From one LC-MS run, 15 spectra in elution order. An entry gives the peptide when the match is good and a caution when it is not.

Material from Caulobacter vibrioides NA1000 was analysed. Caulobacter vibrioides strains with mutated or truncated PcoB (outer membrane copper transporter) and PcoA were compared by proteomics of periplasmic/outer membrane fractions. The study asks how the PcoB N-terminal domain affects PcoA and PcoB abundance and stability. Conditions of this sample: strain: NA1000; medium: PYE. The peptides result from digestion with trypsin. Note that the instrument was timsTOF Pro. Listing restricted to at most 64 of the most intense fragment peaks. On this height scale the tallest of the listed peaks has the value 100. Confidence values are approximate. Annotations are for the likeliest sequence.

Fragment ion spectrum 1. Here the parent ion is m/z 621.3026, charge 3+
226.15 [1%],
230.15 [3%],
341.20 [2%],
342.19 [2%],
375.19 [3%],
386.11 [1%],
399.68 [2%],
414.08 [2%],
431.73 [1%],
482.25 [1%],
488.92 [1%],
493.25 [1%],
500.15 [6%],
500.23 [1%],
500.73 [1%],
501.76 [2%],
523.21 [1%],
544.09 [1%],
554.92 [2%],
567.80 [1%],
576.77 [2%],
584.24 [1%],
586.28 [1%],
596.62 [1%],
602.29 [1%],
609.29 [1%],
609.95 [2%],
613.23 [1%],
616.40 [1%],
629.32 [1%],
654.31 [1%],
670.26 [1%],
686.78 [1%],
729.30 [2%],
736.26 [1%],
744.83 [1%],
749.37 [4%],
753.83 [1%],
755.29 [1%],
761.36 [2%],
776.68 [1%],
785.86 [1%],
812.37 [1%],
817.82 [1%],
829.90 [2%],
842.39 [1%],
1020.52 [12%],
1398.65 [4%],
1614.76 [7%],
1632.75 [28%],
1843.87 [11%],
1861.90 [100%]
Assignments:
* 1861.90 = parent
* 1632.75 = y15
* 1020.52 = y10
* 1614.76 = y15-H2O
* 500.15 = internal-PHC(+47.98)N
* 1398.65 = y13
* 749.37 = y7
* 230.15 = b2
* 375.19 = y7++
* 341.20 = y3
* 829.90 = b15++
* 761.36 = b14++
* 501.76 = y10-H2O++
* 729.30 = b6
* 576.77 = b11-H2O++
* 500.73 = b9++
* 670.26 = internal-PHC(+47.98)NIG
* 654.31 = b12++
* 482.25 = y9++
* 842.39 = b7
* 431.73 = y8++
Putative peptide: TKPHC(+47.98)NIGTIGHVDHGK, 0.85
PTMs: trioxidation on C5; Formula: C77H124N26O26S; Monoisotopic mass: 1860.8901 Da; Cleavages seen: 10 of 16; Protein match: Elongation factor Tu (tufA, Q99QM0)

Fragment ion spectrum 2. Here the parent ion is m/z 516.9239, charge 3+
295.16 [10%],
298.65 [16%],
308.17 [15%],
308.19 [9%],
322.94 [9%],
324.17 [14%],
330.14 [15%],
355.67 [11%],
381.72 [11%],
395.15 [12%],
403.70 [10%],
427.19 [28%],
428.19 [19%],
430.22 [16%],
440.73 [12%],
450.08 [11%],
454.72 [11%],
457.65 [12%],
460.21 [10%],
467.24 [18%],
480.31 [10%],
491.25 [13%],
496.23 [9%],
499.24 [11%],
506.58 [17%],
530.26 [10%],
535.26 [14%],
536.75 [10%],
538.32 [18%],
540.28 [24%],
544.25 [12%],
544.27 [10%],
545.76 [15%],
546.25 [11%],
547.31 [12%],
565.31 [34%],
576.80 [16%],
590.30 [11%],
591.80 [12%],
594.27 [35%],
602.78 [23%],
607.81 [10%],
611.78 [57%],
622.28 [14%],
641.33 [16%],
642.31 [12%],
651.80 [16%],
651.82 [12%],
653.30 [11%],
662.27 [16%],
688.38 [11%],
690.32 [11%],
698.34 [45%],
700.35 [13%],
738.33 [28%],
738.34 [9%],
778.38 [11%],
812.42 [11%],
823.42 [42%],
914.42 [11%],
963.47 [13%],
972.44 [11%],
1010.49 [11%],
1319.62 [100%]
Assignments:
* 1319.62 = y12
* 611.78 = y11++
* 698.34 = y7
* 738.33 = b6
* 427.19 = y4
* 540.28 = y5
* 602.78 = y11-H2O++
* 651.80 = y12-NH3++
* 641.33 = y6
* 308.17 = internal-IGH
* 622.28 = internal-PHC(+57.02)NI
* 395.15 = internal-PHC(+57.02)
* 590.30 = b11++
* 454.72 = b8++
Putative peptide: TKPHC(+57.02)NIGTIGHVD, 0.99
PTMs: carbamidomethylation on C5; Formula: C65H105N21O21S; Monoisotopic mass: 1547.7515 Da; Cleavages seen: 8 of 13; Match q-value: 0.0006; Protein match: Elongation factor Tu (tufA, Q99QM0)

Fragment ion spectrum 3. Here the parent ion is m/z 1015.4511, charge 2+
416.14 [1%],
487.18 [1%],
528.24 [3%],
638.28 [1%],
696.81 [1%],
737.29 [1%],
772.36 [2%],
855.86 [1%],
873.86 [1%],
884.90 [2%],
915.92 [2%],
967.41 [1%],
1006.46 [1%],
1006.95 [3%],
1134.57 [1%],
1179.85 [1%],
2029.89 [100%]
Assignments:
* 2029.89 = parent
* 1006.95 = parent-NH3++
* 528.24 = y4
* 772.36 = y6
* 855.86 = y15++
* 1006.46 = parent-H2O++
* 696.81 = y11-H2O++
Putative peptide: TFAGGADDYMTKPFHKDE, 0.60

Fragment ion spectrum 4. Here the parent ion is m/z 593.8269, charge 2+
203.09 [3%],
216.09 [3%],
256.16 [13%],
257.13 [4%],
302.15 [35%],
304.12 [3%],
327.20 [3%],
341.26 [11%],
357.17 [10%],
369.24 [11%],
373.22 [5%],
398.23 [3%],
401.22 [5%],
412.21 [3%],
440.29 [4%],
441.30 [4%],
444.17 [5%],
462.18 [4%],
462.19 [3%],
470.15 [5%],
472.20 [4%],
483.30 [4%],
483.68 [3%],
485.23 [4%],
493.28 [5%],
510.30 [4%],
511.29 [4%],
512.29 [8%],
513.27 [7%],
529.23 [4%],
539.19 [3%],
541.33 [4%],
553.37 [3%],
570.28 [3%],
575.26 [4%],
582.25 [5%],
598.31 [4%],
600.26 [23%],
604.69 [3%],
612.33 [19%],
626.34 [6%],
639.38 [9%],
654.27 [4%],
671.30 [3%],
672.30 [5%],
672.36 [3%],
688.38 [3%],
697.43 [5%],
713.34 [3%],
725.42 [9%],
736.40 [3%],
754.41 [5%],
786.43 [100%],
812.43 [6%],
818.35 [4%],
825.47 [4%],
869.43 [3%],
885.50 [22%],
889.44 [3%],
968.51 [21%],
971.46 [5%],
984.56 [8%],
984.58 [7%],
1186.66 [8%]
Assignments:
* 786.43 = y8
* 302.15 = b3
* 885.50 = y9
* 984.56 = y10
* 812.43 = b9
* 373.22 = a4
* 401.22 = b4
* 511.29 = internal-PGSGLV
* 203.09 = b2
Putative peptide: AMVVPGSGLVKE, 0.60

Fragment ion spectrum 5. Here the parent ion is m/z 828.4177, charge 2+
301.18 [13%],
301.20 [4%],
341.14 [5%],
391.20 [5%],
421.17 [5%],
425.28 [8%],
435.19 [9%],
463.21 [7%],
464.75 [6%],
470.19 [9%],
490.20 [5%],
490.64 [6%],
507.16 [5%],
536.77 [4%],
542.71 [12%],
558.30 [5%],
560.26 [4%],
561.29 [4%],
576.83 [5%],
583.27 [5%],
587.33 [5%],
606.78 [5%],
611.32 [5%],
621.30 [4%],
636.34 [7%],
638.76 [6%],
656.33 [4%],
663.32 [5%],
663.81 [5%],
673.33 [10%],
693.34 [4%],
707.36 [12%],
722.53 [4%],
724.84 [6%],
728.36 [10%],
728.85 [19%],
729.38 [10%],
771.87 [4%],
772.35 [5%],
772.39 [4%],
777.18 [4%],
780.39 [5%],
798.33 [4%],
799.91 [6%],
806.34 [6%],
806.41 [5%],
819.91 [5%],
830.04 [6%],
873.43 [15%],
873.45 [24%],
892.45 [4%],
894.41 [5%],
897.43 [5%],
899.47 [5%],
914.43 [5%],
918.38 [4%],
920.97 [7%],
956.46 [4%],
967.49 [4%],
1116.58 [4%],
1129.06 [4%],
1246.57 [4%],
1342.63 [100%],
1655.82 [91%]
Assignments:
* 1342.63 = y13
* 1655.82 = parent
* 873.45 = y9
* 301.18 = y3
* 728.36 = y14++
* 470.19 = internal-PENE
* 636.34 = b6-H2O
* 819.91 = parent-NH3++
* 771.87 = y15++
Putative peptide: LSLPENEPGSSIMPGK, 0.65

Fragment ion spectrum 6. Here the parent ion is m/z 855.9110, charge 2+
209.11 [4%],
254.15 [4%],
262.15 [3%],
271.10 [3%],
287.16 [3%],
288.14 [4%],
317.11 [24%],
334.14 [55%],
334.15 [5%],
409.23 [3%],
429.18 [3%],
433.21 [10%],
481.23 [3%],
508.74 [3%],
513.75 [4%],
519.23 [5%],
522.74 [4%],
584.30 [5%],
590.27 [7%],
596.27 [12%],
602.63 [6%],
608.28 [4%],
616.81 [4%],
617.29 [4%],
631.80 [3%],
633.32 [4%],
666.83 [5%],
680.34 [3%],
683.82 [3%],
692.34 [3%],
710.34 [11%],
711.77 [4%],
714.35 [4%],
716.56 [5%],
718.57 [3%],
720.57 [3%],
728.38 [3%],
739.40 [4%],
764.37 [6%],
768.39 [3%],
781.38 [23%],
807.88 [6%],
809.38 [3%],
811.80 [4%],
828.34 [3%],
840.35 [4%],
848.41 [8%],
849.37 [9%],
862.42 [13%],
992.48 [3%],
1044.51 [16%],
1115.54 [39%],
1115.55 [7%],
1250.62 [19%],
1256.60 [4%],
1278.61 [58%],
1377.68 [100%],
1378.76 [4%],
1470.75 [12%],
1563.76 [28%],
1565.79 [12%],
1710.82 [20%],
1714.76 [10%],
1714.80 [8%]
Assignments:
* 1377.68 = b14
* 1278.61 = b13
* 334.14 = y2
* 1563.76 = b15
* 1710.82 = parent
* 1250.62 = a13
* 1044.51 = b11
* 596.27 = y4
* 433.21 = y3
* 1115.55 = b12
* 764.37 = y6
* 513.75 = b11-H2O++
* 680.34 = b14-H2O++
Putative peptide: VVAHAGEEGPPAYVWE, 0.70

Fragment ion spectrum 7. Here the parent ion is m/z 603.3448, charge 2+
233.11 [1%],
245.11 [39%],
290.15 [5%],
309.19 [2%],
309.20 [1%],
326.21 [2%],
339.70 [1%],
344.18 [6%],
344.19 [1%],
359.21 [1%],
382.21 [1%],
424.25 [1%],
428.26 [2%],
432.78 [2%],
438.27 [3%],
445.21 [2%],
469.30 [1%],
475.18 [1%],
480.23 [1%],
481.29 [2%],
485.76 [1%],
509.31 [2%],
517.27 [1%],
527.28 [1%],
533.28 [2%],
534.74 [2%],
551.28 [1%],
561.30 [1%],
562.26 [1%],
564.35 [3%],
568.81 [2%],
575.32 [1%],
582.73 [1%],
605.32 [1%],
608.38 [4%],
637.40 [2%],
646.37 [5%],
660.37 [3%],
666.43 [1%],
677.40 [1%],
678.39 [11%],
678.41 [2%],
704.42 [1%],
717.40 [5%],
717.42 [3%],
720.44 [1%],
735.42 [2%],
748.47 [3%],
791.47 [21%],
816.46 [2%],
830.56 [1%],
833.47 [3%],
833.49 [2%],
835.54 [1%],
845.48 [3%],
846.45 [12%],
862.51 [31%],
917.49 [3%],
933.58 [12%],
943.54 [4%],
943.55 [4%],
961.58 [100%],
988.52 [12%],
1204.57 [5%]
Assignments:
* 961.58 = b10
* 245.11 = y2
* 862.51 = b9
* 791.47 = b8
* 933.58 = a10
* 678.39 = b7
* 344.18 = y3
* 943.55 = b10-H2O
* 608.38 = internal-PLNLAV
* 438.27 = internal-PLNL
* 660.37 = b7-H2O
* 845.48 = b9-NH3
* 564.35 = b6
* 481.29 = b10++
* 339.70 = b7++
Putative peptide: KGPAPLNLAVPE, 0.75

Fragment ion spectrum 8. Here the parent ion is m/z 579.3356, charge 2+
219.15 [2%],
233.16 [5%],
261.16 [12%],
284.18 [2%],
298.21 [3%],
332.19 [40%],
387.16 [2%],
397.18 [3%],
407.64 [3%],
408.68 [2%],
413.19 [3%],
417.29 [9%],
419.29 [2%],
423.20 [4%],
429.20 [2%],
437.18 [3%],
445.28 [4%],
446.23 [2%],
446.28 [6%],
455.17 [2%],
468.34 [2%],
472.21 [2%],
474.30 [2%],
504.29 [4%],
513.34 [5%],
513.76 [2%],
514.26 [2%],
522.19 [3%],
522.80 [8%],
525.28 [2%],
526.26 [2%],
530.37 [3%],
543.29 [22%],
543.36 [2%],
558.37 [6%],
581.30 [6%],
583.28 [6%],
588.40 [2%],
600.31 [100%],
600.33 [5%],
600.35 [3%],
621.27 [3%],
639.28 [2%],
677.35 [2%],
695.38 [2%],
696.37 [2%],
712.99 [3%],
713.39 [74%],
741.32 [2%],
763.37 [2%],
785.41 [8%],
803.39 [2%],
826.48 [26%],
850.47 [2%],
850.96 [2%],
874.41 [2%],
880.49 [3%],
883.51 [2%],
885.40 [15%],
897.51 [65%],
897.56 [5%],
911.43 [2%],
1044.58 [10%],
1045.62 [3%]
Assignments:
* 600.31 = y7
* 713.39 = y8
* 897.51 = y10
* 332.19 = b3
* 826.48 = b8
* 543.29 = y6
* 261.16 = b2
* 1044.58 = y11
* 417.29 = a4
* 522.80 = y11++
* 583.28 = y7-NH3
* 558.37 = b5
* 233.16 = a2
* 445.28 = b4
* 397.18 = internal-PNGAG
* 530.37 = a5
* 880.49 = y10-NH3
* 526.26 = y6-NH3
* 883.51 = b9
* 446.23 = y5
* 696.37 = y8-NH3
Putative peptide: IFALLGPNGAGK, 0.99
PTMs: none; Formula: C54H88N14O14; Monoisotopic mass: 1156.6604 Da; Cleavages seen: 9 of 11; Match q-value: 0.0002; Protein match: ABC transporter ATP-binding protein (CCNA_03483, A0A0H3CCD9)

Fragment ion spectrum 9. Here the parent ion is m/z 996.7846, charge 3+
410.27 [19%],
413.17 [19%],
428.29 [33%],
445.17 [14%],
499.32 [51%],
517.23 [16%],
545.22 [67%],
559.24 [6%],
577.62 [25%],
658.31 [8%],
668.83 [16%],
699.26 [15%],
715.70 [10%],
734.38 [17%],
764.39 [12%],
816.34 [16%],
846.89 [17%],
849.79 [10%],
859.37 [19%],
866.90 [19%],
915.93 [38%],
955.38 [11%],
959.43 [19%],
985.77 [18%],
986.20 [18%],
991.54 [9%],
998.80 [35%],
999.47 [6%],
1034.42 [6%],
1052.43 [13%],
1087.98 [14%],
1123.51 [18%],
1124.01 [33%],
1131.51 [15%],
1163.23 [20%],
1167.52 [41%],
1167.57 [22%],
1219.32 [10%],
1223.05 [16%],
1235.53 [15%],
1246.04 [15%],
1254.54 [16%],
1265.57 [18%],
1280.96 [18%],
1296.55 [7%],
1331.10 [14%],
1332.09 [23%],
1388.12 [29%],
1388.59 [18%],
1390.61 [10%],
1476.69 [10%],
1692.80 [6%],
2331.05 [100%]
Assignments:
* 2331.05 = y22
* 545.22 = b5
* 499.32 = y5
* 428.29 = y4
* 1388.12 = y26++
* 410.27 = y4-H2O
* 846.89 = y16++
* 517.23 = a5
* 658.31 = b6
* 1296.55 = b12
* 1692.80 = y16
Putative peptide: VNDDTLSADDLVVSNGSC(+57.02)TTNC(+57.02)LAPIAK with a potassium ion in place of a proton (+37.956 Da); the site is not settled, 0.40

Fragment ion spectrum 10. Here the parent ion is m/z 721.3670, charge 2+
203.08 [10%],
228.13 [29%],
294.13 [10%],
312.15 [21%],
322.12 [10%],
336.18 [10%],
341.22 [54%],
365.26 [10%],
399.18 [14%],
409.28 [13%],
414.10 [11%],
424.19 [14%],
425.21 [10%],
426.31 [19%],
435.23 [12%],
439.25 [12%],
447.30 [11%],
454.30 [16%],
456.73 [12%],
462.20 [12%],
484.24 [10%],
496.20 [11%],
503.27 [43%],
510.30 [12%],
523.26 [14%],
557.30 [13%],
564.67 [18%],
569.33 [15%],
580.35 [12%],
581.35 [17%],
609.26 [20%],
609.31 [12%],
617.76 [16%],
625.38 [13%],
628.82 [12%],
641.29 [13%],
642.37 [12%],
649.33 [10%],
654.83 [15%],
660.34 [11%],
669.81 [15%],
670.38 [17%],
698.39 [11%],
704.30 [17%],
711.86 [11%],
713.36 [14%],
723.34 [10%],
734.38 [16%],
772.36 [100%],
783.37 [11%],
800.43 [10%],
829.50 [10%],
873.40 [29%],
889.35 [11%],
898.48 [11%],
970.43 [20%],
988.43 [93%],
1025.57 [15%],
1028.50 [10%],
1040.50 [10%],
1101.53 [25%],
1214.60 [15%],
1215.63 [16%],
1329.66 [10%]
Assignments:
* 772.36 = y7
* 988.43 = y9
* 341.22 = b3
* 873.40 = y8
* 228.13 = b2
* 1101.53 = y10
* 970.43 = y9-H2O
* 426.31 = a4
* 670.38 = b6
* 454.30 = b4
* 569.33 = b5
* 1214.60 = y11
Putative peptide: LNIIDTPGHVDFT, 0.85
PTMs: none; Formula: C65H100N16O21; Monoisotopic mass: 1440.7249 Da; Cleavages seen: 5 of 12; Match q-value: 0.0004; Protein match: Elongation factor G (fusA, B8H414)

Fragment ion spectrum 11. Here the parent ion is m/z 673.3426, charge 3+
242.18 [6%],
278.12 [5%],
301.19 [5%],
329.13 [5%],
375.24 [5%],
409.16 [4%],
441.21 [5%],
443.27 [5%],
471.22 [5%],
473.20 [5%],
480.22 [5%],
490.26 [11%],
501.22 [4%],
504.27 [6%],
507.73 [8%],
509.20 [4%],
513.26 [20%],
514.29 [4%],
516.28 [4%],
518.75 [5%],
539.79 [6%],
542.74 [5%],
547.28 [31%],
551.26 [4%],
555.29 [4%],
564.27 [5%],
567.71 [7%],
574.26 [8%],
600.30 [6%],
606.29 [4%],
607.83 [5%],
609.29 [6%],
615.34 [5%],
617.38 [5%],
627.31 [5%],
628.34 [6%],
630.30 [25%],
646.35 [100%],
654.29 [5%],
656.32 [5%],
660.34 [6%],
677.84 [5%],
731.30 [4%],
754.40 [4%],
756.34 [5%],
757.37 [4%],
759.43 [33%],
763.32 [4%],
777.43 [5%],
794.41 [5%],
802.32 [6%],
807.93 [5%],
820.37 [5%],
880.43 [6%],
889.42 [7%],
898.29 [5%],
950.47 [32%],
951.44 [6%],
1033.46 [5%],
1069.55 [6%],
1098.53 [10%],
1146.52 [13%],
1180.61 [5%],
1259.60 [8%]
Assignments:
* 646.35 = y6
* 759.43 = y7
* 547.28 = y5
* 513.26 = b5
* 490.26 = y4
* 1259.60 = b13
* 628.34 = y6-H2O
* 375.24 = y3
* 627.31 = b7
Putative peptide: PSSIQGGFNSGNLLVGDISR, 0.90
PTMs: none; Formula: C86H140N26O30; Monoisotopic mass: 2017.0229 Da; Cleavages seen: 7 of 19; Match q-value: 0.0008; Protein match: Vitamin B12 receptor (CCNA_01826, A0A0H3C7I0)

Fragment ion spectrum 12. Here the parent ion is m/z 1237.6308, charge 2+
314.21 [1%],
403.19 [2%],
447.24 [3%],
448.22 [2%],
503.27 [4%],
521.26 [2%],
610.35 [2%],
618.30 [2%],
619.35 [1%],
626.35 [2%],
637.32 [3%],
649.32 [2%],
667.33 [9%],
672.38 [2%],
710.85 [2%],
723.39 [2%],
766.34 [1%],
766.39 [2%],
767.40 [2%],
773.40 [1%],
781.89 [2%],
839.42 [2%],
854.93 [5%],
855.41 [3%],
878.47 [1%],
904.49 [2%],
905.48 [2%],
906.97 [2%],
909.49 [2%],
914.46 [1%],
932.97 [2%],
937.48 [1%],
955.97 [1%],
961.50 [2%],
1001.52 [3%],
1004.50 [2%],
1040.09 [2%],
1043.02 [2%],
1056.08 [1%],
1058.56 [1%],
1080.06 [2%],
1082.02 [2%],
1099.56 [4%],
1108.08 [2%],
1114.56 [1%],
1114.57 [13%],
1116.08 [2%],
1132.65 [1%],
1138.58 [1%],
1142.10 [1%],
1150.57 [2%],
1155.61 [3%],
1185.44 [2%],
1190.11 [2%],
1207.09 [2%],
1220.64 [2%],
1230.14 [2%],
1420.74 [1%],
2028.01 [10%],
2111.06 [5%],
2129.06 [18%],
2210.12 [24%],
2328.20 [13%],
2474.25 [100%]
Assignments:
* 2474.25 = parent
* 2210.12 = b23-H2O
* 2129.06 = b22
* 1114.57 = b23++
* 2028.01 = b21
* 667.33 = y6
* 2111.06 = b22-H2O
* 854.93 = b18++
* 447.24 = y4
* 1150.57 = b12
* 932.97 = b20++
* 766.39 = y7
* 649.32 = y6-H2O
* 314.21 = b3
* 878.47 = b9
* 1138.58 = y11-H2O
Putative peptide: TVLAPTSAHGTNPATAAFVGYTVVE, 0.90
PTMs: none; Formula: C111H172N28O36; Monoisotopic mass: 2473.2489 Da; Cleavages seen: 9 of 24; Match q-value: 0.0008; Protein match: Probable glycine dehydrogenase (decarboxylating) subunit 2 (gcvPB, Q9A354)

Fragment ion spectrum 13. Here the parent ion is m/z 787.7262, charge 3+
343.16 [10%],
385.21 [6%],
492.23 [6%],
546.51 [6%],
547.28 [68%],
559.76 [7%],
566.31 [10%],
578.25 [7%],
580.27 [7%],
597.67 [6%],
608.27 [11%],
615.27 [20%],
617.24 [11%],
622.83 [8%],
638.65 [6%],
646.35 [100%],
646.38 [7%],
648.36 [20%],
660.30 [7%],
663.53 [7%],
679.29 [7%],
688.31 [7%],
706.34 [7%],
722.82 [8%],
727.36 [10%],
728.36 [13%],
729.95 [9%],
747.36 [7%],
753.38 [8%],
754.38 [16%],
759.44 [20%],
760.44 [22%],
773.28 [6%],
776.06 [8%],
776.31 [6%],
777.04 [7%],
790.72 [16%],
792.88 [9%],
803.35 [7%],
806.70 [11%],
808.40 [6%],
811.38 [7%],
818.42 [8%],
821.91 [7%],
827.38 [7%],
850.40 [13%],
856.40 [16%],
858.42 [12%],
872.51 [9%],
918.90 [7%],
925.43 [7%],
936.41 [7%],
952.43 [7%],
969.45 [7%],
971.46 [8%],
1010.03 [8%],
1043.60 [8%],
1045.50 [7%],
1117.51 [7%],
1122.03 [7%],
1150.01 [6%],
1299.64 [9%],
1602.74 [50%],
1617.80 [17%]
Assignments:
* 646.35 = y6
* 547.28 = y5
* 1602.74 = b16
* 759.44 = y7
* 1617.80 = y16-NH3
* 856.40 = b8
* 727.36 = b7
* 343.16 = b3
* 872.51 = y8
* 1043.60 = y10
* 1010.03 = y20++
* 622.83 = y12++
* 753.38 = y15++
* 1117.51 = b11
* 952.43 = b10-H2O
* 385.21 = internal-PSSI
Putative peptide: LNDPSSIQ(+0.98)GGFNSGNLLVGDISR, 0.75 or LN(+0.98)DPSSIQGGFNSGNLLVGDISR, 0.10
Protein match: Vitamin B12 receptor (CCNA_01826, A0A0H3C7I0)

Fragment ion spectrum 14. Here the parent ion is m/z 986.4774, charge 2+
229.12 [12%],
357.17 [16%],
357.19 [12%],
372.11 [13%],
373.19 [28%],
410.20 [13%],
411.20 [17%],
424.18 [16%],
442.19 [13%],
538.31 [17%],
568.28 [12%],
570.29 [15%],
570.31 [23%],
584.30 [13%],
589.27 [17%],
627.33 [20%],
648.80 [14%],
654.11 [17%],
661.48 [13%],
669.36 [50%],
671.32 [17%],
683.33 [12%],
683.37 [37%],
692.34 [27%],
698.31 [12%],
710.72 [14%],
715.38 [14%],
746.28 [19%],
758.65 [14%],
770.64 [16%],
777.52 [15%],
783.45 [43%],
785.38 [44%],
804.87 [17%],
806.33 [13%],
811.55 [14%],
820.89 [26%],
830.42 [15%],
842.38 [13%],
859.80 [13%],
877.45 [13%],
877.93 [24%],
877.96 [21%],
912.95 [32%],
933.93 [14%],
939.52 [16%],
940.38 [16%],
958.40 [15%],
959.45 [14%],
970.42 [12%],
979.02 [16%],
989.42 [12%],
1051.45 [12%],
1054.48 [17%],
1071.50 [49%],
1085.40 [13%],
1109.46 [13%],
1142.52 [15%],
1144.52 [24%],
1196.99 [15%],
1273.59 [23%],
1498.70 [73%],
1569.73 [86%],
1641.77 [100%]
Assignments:
* 1569.73 = b16
* 1498.70 = b15
* 1071.50 = b11
* 589.27 = y6
* 1054.48 = b11-NH3
* 357.17 = b4
* 940.38 = b10-H2O
* 958.40 = b10
* 830.42 = y8
* 1142.52 = b12
Putative peptide: LGGEEGGEQTLAQLDAAIAE, 0.80

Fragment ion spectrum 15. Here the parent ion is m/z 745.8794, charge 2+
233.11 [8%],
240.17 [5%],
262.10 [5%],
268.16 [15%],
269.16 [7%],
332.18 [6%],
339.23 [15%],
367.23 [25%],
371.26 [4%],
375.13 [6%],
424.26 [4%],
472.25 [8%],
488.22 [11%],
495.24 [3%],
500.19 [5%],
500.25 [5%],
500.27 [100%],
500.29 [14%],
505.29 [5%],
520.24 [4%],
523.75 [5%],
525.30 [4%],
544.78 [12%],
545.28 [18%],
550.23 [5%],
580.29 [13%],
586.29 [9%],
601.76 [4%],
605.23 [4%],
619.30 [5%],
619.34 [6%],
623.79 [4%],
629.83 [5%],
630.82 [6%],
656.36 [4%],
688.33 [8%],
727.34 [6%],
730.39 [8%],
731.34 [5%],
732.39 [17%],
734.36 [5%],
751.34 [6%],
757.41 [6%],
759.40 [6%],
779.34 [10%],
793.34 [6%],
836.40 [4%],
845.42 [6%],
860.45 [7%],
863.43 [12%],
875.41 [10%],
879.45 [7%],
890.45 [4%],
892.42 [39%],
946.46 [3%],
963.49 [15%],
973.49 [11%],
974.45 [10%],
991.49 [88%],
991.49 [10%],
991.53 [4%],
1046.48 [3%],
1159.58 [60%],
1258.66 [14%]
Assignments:
* 500.27 = y5
* 1159.58 = b11
* 892.42 = b8
* 367.23 = internal-VPAV
* 963.49 = a9
* 268.16 = internal-VPA
* 1258.66 = b12
* 488.22 = internal-LMQD
* 973.49 = b9-H2O
* 991.49 = b9
* 974.45 = b9-NH3
* 875.41 = b8-NH3
* 472.25 = b4
* 233.11 = y2
* 332.18 = y3
* 757.41 = y8
* 734.36 = b6
* 656.36 = y7
Putative peptide: VLMQDFTGVPAVVD, 0.99
PTMs: none; Formula: C67H107N15O21S; Monoisotopic mass: 1489.7487 Da; Cleavages seen: 7 of 13; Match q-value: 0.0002; Protein match: Aconitate hydratase (acnA, A0A0H3CE29)